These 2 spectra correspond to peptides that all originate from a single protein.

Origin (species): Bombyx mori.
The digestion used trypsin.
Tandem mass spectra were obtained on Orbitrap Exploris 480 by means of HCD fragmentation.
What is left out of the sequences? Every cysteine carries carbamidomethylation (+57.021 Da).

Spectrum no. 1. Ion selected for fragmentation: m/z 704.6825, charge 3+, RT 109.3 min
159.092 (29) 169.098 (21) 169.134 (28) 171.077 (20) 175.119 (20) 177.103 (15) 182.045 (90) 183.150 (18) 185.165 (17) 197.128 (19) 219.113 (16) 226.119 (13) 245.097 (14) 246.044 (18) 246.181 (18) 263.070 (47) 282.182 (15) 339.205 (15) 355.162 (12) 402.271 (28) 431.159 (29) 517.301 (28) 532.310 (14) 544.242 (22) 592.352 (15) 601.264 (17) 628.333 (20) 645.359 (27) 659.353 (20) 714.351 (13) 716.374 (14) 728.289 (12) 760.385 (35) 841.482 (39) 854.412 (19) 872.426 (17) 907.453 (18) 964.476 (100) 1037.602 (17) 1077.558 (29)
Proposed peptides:
* DM[+15.9949]PAIGLGTYLGFDQN[+0.9840]GVVK	99%
Assignments: 169.098 [int(PA)], 245.097 [int(M[+15.9949]P)], 246.181 [y2], 263.070 [b2], 282.182 [int(PAI)], 339.205 [int(PAIG)], 402.271 [y4], 431.159 [b4], 517.301 [y5], 544.242 [b5], 601.264 [b6], 628.333 [y6-NH3], 645.359 [y6], 714.351 [b7], 760.385 [y7], 854.412 [b9-H2O], 872.426 [b9], 907.453 [y8], 964.476 [y9], 1077.558 [y10]

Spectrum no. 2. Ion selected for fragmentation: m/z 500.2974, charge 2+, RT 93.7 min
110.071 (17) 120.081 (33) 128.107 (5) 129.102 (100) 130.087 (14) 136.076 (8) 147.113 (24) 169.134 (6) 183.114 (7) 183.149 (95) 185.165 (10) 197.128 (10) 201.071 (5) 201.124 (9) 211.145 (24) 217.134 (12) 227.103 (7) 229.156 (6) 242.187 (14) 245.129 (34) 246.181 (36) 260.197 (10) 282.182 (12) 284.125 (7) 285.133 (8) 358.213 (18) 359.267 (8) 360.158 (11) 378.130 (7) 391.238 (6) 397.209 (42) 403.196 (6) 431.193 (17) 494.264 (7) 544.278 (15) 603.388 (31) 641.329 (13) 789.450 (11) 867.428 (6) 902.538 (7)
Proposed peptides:
* PIADPFIKV	99%
Assignments: 120.081 [immonium F], 183.149 [a2], 211.145 [b2], 217.134 [int(PF-CO)], 229.156 [y2-NH3], 242.187 [int(IK)], 245.129 [int(PF)], 246.181 [y2], 282.182 [b3], 284.125 [int(ADP)], 358.213 [int(PFI)], 359.267 [y3], 360.158 [int(DPF)], 397.209 [b4], 431.193 [int(ADPF)], 494.264 [b5], 603.388 [y5], 641.329 [b6], 789.450 [y7], 902.538 [y8]

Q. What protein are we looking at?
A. 3DE-3beta-reductase (101735876, A0A1B2G267).

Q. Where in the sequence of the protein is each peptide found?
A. DMPAIGLGTYLGFDQNGVVK (33-52), PIADPFIKV (335-343).

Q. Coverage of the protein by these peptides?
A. Together they cover 29 out of 343 residues (8%).